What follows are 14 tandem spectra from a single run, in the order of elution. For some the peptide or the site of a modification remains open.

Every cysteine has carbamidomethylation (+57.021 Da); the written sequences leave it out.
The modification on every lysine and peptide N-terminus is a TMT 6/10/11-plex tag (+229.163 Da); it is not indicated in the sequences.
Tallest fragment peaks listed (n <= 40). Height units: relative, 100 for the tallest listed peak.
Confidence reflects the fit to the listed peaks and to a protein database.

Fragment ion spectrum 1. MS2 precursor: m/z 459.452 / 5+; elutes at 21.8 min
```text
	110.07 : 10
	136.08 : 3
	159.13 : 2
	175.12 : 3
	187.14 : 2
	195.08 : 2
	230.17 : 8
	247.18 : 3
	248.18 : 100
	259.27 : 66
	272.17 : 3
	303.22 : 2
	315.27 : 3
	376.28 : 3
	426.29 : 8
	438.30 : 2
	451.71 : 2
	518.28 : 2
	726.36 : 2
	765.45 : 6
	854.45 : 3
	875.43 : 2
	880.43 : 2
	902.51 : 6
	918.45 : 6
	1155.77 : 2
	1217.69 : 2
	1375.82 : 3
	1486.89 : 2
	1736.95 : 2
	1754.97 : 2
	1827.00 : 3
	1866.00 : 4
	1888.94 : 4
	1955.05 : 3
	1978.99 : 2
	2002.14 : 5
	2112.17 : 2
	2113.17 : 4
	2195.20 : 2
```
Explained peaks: no ion series assigned
Peptide call: no confident match

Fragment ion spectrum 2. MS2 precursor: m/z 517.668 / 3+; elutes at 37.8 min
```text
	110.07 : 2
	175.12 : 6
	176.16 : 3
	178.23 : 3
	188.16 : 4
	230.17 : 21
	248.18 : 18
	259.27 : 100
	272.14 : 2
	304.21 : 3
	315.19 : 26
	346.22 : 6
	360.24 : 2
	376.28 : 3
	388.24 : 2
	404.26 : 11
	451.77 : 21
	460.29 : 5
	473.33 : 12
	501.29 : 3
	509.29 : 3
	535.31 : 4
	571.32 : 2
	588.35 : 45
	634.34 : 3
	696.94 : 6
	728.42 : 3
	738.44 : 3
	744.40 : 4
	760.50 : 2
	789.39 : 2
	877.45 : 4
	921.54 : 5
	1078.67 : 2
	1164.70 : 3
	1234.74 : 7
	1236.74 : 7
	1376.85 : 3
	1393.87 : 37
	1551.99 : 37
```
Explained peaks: 376.28 (y1 +K) | 473.33 (y2 +P) | 388.24 (b2 +GT) | 535.31 (b3 +F) | 1078.67 (b6 +VSK) | 230.17 (tag ion)
Peptide call: GTFVSKPK (55%) or GTFVKSPK (10%)

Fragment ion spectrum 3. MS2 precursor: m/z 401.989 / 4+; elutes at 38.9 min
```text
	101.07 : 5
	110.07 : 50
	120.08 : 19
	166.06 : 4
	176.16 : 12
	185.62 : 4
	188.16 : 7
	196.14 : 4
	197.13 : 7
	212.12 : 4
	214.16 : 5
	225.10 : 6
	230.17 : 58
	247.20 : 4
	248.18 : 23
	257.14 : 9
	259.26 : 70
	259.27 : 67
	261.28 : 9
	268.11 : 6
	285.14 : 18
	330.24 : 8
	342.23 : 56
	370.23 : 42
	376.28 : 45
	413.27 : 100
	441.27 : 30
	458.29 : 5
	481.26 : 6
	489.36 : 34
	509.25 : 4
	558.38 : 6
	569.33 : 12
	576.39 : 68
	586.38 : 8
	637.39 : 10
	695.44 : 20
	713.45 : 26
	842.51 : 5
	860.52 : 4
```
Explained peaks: no ion series assigned
Peptide call: no peptide assigned

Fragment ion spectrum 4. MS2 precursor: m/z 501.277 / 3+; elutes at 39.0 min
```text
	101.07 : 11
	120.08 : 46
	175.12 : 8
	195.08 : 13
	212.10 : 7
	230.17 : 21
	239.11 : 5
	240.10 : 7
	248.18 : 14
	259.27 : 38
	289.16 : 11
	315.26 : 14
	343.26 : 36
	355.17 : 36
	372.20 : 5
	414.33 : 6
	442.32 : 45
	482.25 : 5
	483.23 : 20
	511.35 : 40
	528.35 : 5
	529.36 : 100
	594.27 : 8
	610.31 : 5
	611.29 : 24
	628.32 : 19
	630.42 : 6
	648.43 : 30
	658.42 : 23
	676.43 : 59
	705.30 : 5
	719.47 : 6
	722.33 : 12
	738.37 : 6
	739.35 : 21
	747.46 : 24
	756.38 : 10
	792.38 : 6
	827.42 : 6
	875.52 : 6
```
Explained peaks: no ion series assigned
Peptide call: none found

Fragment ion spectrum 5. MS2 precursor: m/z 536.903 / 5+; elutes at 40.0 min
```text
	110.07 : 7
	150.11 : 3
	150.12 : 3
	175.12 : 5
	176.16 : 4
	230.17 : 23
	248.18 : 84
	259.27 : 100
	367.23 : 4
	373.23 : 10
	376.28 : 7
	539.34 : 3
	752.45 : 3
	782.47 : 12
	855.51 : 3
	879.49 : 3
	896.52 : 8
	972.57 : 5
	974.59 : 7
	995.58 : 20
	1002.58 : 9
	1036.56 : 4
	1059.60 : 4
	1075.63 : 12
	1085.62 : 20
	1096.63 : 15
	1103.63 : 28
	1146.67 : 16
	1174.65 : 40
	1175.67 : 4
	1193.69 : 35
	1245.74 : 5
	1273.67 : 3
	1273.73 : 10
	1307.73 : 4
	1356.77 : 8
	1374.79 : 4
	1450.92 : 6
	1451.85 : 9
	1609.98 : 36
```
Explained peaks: no ion series assigned
Peptide call: no peptide assigned

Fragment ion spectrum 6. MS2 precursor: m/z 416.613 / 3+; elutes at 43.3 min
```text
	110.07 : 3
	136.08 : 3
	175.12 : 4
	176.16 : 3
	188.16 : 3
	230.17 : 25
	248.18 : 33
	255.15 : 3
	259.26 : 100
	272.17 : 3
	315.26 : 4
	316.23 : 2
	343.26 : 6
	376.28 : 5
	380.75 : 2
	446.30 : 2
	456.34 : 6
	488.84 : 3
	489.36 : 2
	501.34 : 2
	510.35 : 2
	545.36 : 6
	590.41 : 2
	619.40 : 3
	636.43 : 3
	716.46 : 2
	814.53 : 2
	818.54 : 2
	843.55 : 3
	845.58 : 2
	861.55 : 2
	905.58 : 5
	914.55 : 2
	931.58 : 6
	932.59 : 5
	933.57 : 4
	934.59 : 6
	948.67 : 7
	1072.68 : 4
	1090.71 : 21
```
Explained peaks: 376.28 (y1 +K) | 905.58 (y6) | 343.26 (b1 +L) | 456.34 (b2 +I) | 716.46 (b4 +LM[Oxidation]) | 315.26 (a1) | 230.17 (tag ion)
Peptide call: LILM[Oxidation]VGK (35%)

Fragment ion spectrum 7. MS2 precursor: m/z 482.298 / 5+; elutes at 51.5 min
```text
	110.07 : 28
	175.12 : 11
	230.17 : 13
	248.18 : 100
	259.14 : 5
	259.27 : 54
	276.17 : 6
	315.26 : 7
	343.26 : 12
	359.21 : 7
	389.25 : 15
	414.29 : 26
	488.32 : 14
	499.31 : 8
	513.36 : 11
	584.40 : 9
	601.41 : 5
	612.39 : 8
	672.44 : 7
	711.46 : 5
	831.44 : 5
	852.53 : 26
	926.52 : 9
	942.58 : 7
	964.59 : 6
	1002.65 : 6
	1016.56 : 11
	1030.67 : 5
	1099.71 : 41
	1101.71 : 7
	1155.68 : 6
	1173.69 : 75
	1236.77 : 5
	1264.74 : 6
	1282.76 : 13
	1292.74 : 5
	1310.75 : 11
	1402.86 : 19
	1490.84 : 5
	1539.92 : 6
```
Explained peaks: no ion series assigned
Peptide call: unassigned

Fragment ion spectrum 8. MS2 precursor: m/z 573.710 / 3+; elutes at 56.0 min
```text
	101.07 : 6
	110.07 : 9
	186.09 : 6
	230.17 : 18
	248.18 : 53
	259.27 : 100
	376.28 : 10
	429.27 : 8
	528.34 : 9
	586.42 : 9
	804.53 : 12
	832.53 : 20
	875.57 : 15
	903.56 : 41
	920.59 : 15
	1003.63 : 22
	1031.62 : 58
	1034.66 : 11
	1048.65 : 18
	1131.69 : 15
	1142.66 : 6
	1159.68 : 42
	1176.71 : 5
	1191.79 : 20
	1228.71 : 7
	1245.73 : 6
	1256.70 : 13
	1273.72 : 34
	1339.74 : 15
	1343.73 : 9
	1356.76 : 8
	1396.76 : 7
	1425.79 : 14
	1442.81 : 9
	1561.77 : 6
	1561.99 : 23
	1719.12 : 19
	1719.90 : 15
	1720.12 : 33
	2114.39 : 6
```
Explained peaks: 376.28 (y1 +K) | 1191.79 (y6) | 429.27 (b2 +QA) | 528.34 (b3 +V) | 1719.12 (parent) | 101.07 (Imm-Q) | 230.17 (tag ion) | 1720.12 (parent isotope)
Peptide call: QAVPFITKK (25%)

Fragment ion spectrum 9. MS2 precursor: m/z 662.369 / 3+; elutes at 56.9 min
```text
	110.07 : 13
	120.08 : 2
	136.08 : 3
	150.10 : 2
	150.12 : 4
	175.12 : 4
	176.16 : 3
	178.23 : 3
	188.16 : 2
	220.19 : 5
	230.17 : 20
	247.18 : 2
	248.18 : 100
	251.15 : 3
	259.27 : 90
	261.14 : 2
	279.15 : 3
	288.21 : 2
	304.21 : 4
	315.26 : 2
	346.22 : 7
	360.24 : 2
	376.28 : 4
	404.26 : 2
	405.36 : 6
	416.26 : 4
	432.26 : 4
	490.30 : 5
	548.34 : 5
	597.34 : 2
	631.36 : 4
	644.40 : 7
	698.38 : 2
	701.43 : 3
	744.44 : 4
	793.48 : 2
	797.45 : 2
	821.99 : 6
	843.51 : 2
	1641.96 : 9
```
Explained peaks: no ion series assigned
Peptide call: no confident match

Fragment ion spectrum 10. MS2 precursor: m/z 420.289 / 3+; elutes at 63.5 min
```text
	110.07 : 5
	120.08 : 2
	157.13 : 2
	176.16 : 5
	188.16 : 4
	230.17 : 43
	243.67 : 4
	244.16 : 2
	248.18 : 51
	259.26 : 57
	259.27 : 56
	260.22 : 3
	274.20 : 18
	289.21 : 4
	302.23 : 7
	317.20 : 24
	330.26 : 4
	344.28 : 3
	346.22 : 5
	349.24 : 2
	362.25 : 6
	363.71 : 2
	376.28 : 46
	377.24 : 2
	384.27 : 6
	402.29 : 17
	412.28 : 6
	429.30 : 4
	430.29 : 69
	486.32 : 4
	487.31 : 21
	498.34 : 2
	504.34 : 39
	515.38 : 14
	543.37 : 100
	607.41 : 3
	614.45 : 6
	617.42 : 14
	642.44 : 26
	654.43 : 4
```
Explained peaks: 376.28 (y1 +K) | 504.34 (y2 +Q) | 617.42 (y3 +L) | 317.20 (b1 +S) | 430.29 (b2 +I) | 543.37 (b3 +L) | 642.44 (b4 +V) | 486.32 (y2-H2O) | 487.31 (y2-NH3) | 244.16 (y2-NH3(2+)) | 412.28 (b2-H2O) | 289.21 (a1) | 402.29 (a2) | 515.38 (a3) | 614.45 (a4) | 230.17 (tag ion)
Peptide call: SILVLQK (95%)
Calculated mass: 1257.8426 Da; Source protein: Uncharacterized protein YtxK (ytxK, P37876); Order taken from the database: none

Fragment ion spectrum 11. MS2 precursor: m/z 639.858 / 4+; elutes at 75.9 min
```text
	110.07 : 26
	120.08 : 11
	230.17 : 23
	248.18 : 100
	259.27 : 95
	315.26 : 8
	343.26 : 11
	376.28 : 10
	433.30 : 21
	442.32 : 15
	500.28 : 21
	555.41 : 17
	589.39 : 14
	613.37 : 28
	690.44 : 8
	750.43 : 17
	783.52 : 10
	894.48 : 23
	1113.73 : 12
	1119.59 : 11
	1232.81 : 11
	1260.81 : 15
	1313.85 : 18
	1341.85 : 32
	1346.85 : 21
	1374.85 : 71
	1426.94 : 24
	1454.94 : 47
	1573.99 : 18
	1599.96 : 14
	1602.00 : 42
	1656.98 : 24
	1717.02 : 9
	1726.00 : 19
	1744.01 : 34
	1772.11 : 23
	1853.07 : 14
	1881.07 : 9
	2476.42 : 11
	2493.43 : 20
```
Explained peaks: no ion series assigned
Peptide call: no peptide assigned

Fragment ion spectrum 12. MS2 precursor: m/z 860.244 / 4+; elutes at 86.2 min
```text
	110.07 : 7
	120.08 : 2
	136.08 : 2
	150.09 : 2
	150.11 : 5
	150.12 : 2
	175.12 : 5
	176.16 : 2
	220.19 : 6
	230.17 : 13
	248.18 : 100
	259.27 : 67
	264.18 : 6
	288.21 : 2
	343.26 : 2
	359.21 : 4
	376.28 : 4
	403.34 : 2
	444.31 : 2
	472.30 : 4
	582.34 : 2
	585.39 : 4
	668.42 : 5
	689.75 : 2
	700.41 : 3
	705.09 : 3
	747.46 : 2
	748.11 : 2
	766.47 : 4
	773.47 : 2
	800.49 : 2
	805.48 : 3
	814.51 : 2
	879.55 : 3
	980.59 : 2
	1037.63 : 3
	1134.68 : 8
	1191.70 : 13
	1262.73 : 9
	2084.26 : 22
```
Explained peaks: no ion series assigned
Peptide call: unidentified

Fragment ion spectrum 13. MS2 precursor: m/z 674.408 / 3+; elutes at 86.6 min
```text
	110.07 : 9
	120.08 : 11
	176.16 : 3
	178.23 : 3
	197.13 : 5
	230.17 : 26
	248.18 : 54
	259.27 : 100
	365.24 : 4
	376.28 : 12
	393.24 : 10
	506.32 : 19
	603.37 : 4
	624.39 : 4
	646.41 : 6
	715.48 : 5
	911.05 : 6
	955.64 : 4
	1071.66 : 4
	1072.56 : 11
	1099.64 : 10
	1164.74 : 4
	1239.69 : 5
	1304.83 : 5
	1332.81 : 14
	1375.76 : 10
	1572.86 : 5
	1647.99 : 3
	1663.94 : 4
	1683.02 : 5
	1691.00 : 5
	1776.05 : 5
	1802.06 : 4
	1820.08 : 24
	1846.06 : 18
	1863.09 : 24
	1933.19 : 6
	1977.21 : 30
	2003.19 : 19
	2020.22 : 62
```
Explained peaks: no ion series assigned
Peptide call: none found

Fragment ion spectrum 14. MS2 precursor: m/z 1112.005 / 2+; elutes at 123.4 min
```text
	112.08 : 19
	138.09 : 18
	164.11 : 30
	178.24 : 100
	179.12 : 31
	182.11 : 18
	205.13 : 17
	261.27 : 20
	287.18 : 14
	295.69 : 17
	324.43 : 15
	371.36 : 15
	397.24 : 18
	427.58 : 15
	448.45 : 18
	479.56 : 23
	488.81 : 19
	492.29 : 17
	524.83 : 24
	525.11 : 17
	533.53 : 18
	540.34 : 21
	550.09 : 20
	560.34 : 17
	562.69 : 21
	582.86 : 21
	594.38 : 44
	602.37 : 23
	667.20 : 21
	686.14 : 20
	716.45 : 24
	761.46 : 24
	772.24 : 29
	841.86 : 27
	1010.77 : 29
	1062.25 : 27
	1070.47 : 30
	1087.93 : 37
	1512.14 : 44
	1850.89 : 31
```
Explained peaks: no ion series assigned
Peptide call: not identified

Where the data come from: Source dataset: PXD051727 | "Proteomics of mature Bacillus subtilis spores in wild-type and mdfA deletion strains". The biological material was derived from Bacillus subtilis PY79. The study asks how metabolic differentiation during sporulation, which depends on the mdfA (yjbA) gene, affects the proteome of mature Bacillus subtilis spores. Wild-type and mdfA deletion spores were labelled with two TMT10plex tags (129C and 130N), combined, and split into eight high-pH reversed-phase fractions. The sample: strain: PY79; material: mature spores; extract: high pH reversed-phase peptide fraction; fraction: 8. The protease here was trypsin. Acquired on Orbitrap Fusion.